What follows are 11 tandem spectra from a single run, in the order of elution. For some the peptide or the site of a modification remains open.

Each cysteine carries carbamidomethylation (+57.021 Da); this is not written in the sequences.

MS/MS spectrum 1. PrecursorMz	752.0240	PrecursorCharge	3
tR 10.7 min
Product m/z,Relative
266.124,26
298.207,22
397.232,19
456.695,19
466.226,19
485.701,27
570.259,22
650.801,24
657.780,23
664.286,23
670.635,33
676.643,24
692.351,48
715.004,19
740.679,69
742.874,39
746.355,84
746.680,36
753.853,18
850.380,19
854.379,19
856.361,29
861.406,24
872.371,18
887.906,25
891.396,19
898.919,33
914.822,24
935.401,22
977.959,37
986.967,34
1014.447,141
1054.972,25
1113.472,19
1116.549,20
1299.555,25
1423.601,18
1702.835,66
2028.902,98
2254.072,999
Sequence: ILAADAHGAHGTAHGESAEASH[+15.9949]K (unlikely)
Marked peaks: prec = 2254.072, y21++ = 1014.447, prec-NH3+++ = 746.355, b21++ = 977.959, b19++ = 898.919, y11++ = 570.259, b3 = 298.207, y17++ = 850.380

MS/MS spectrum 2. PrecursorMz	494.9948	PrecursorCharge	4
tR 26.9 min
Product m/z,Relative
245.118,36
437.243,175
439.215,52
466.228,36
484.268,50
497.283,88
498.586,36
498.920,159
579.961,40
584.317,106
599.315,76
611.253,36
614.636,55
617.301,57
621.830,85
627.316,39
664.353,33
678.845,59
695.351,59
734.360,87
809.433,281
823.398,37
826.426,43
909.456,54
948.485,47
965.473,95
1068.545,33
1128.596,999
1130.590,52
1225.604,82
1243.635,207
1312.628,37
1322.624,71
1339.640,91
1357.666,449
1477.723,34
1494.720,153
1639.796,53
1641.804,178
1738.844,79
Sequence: HTPFHN[+0.9840]NYRPQFYVR (possible); or HTPFHNNYRPQFYVR isolated at M+1 (unlikely)
Marked peaks (top candidate): y8 = 1128.596, y10 = 1357.666, y6 = 809.433, y12 = 1641.804, y3 = 437.243, y11+++ = 498.920, y11 = 1494.720, y4 = 584.317, y9++ = 621.830, y9-NH3 = 1225.604, y13 = 1738.844, y5-NH3 = 695.351, y11-NH3 = 1477.723

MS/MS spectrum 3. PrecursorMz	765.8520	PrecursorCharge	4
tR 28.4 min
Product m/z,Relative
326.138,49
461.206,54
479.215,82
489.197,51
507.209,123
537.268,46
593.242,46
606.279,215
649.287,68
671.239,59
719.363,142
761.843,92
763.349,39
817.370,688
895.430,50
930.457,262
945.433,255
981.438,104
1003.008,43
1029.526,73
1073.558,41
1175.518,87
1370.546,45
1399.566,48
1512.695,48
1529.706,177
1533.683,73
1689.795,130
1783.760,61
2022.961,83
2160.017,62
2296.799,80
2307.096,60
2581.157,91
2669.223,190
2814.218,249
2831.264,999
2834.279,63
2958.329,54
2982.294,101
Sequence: TQYSEEYHSFVN[+0.9840]GQNTTQGGTHLAAYR (unlikely); or TQYSEEYHSFVNGQN[+0.9840]TTQGGTHLAAYR (unlikely)
Too few site-determining ions to place the modification firmly.
Marked peaks (top candidate): y25 = 2831.264, y25-NH3 = 2814.218, y16 = 1689.795, y19 = 2022.961, y20 = 2160.017, y10 = 1073.558

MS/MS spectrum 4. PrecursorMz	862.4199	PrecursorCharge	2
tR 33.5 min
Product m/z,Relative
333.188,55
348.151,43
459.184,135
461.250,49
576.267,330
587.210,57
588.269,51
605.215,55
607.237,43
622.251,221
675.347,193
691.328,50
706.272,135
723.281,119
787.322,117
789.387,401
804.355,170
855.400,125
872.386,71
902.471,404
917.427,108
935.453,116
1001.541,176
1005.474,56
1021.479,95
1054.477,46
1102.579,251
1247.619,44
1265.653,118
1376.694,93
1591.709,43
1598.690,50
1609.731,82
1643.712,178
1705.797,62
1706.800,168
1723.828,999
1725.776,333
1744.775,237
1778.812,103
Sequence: NTN[+0.9840]QYTVLNVDQASR (possible); or N[+0.9840]TNQYTVLNVDQASR (unlikely); or NTNQ[+0.9840]YTVLNVDQASR (unlikely)
Too few site-determining ions to place the modification firmly.
Marked peaks (top candidate): prec = 1723.828, y8 = 902.471, y7 = 789.387, y5 = 576.267, y10 = 1102.579, b5 = 622.251, y6 = 675.347, y9 = 1001.541, b7-H2O = 804.355, b6-NH3 = 706.272, b4 = 459.184, b6 = 723.281, y11 = 1265.653, b8 = 935.453, b8-H2O = 917.427, y12-NH3 = 1376.694, y3 = 333.188, b5-NH3 = 605.215, y4 = 461.250, y11-H2O = 1247.619

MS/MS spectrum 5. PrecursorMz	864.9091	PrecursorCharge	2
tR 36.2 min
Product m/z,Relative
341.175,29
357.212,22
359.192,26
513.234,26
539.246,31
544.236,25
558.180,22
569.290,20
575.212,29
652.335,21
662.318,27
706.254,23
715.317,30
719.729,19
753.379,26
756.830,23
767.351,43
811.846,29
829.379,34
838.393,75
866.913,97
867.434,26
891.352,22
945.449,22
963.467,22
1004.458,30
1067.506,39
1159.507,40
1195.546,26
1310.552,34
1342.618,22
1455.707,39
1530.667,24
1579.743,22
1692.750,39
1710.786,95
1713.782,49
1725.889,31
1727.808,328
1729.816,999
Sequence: TN[+0.9840]GIFQTQADIDNYK (probable)
Formula: C75H113N19O28 | Precursor mass error: +2.0 ppm | Matched intensity: 13% | Protein's organism: Flavobacterium johnsoniae | Stretches of unproven order: T1-G3, T7-Q8, D12-K15
Marked peaks: y7 = 838.393, y6 = 767.351, y12 = 1455.707, y9 = 1067.506, y4 = 539.246, b6 = 662.318, y10 = 1195.546, y11 = 1342.618, b9-NH3 = 945.449, y5 = 652.335

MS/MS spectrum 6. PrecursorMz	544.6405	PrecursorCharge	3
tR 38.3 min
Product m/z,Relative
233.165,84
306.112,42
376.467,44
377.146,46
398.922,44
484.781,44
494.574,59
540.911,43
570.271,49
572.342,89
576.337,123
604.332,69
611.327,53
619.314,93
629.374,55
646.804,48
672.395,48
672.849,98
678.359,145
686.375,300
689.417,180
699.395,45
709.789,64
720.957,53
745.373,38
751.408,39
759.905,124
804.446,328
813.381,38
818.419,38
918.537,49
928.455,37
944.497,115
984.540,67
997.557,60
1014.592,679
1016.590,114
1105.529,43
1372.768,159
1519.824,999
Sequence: LFDNKPLDISLTQK (probable)
Formula: C74H122N18O23 | Precursor mass error: +4.1 ppm | Matched intensity: 42% | Protein's organism: Flavobacterium johnsoniae | Stretches of unproven order: D3-K5, P6-L7, S10-K14
Marked peaks: y9 = 1014.592, y7 = 804.446, y12++ = 686.375, y6 = 689.417, y13++ = 759.905, y5 = 576.337, a2 = 233.165, y9-NH3 = 997.557, y6-NH3 = 672.395, internal FDN = 377.146, y13-NH3++ = 751.408

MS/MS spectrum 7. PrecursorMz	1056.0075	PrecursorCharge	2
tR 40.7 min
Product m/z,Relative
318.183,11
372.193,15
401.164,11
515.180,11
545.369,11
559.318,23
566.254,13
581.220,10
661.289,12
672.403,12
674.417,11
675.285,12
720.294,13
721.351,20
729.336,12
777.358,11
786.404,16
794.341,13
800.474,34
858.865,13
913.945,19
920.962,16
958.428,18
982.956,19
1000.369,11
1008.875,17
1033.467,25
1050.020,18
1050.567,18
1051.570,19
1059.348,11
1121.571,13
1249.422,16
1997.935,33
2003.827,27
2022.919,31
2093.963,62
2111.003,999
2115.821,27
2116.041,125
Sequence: LGDN[+0.9840]NGFGGEVSYQLGLNQK (possible); or LGDNN[+0.9840]GFGGEVSYQLGLNQK (possible)
Too few site-determining ions to place the modification firmly.
Marked peaks (top candidate): prec = 2111.003, y7 = 800.474, y19 = 1997.935, y5 = 559.318, y9 isotope = 1051.570, y9 = 1050.567, y3-NH3 = 372.193, y6 = 672.403, b4 = 401.164

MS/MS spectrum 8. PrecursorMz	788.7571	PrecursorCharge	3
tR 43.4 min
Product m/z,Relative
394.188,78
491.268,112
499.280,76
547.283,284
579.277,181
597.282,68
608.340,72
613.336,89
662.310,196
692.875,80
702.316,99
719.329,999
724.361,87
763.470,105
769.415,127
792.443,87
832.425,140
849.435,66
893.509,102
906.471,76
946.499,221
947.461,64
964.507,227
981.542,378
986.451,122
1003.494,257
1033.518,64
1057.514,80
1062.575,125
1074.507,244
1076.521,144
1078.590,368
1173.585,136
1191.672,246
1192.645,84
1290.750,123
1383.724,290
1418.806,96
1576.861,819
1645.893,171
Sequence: LASLNNPSIAPIVAGNLGN[+0.9840]GQNTK (probable)
Formula: C101H170N30O35 | Precursor mass error: +2.1 ppm | Matched intensity: 59% | Protein's organism: Flavobacterium johnsoniae | Stretches of unproven order: L1-N5, P7-A10, G20-K24
Marked peaks: y7 = 719.329, b10 = 981.542, b11 = 1078.590, y14 = 1383.724, y5 = 547.283, y10 = 1003.494, b12 = 1191.672, y11 = 1074.507, b10-NH3 = 964.507, y6 = 662.310, y8 = 832.425, y12 = 1173.585, b13 = 1290.750, y10-NH3 = 986.451, y7-NH3 = 702.316, b15 = 1418.806, b6 = 613.336, b5 = 499.280

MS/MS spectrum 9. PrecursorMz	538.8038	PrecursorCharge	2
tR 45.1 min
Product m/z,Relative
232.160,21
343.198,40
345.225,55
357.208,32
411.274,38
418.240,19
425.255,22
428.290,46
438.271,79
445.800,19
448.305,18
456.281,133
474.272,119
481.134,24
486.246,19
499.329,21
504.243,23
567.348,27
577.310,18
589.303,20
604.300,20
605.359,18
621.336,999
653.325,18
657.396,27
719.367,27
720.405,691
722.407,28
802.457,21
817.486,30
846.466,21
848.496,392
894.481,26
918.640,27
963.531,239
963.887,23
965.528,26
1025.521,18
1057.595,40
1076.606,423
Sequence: LDKVFELGR (probable)
Formula: C49H81N13O14 | Precursor mass error: -8.9 ppm | Matched intensity: 84% | Protein's organism: Flavobacterium johnsoniae | Stretches of unproven order: L7-R9
Marked peaks: y5 = 621.336, y6 = 720.405, prec = 1076.606, y7 = 848.496, y8 = 963.531, b4 = 456.281, y4 = 474.272, b4-H2O = 438.271, y3 = 345.225, a4 = 428.290, internal DKV = 343.198, b3 = 357.208, y5-NH3 = 604.300

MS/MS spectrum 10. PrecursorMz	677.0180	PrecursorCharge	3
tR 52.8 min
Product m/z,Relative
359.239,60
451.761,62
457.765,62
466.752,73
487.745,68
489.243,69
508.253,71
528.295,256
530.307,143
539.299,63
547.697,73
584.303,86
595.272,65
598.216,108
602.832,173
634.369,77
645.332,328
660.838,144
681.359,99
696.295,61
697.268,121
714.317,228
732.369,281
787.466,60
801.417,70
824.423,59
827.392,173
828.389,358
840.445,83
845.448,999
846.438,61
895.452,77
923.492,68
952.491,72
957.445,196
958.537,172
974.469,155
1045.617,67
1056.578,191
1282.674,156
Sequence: N[+0.9840]GAQNEVIFPIISDGNAIR (likely); or NGAQN[+0.9840]EVIFPIISDGNAIR (unlikely); or NGAQ[+0.9840]NEVIFPIISDGNAIR (unlikely)
Too few site-determining ions to place the modification firmly.
Protein's organism: Flavobacterium johnsoniae
Marked peaks (top candidate): y8 = 845.448, y6 = 645.332, y7 = 732.369, y10++ = 528.295, b7 = 714.317, b9-NH3 = 957.445, b8 = 827.392, y9 = 958.537, b9 = 974.469, y5 = 530.307, b7-NH3 = 697.268, b6-NH3 = 598.216, b7-H2O = 696.295, y3 = 359.239

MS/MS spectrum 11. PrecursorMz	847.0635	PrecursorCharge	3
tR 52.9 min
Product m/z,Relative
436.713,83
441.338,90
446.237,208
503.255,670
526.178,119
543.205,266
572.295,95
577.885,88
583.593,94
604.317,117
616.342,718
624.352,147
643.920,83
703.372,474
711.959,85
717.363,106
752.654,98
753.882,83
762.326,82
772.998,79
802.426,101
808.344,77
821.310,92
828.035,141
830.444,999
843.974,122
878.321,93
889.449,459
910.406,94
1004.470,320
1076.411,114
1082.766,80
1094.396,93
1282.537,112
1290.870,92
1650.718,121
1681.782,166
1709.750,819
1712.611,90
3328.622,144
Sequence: LGFGLN[+0.9840]GGIPTDNDYDWSLGGDVR (likely)
Marked peaks: b9 = 830.444, y15 = 1709.750, y6 = 616.342, y5 = 503.255, y7 = 703.372, y8 = 889.449, y9 = 1004.470, internal PTDND = 543.205, y4 = 446.237, b16 = 1650.718, b8 = 717.363, y8-NH3++ = 436.713

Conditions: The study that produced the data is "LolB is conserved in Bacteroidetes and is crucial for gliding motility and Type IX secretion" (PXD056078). The sample was sourced from Flavobacterium johnsoniae. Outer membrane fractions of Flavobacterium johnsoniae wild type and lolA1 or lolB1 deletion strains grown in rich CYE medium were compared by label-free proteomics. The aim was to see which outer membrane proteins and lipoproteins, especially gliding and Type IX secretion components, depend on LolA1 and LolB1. Digestion: trypsin. Note that the instrument was timsTOF Pro.